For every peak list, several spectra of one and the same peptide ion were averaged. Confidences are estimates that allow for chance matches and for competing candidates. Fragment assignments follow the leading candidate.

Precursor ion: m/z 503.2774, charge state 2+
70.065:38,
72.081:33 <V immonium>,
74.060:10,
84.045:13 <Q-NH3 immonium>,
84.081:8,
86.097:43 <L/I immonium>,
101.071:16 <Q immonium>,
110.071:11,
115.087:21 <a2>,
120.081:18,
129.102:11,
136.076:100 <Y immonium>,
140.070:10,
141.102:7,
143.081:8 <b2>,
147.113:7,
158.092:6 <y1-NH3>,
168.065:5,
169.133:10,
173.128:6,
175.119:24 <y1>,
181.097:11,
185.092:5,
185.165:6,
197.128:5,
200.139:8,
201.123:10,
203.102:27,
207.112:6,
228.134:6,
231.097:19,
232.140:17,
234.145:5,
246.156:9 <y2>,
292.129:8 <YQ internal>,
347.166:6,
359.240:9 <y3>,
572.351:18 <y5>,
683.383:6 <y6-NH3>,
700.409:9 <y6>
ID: AAYQNVLAR
Chance of being right: 99%
Modifications: none
Molecular formula: C44H72N14O13
Calculated mass: 1004.5403 Da
Backbone bonds with an ion: 6 of 8
Order taken from the database: N5-V6

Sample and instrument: This sample is of Escherichia coli origin. MS2 fragmentation method: HCD.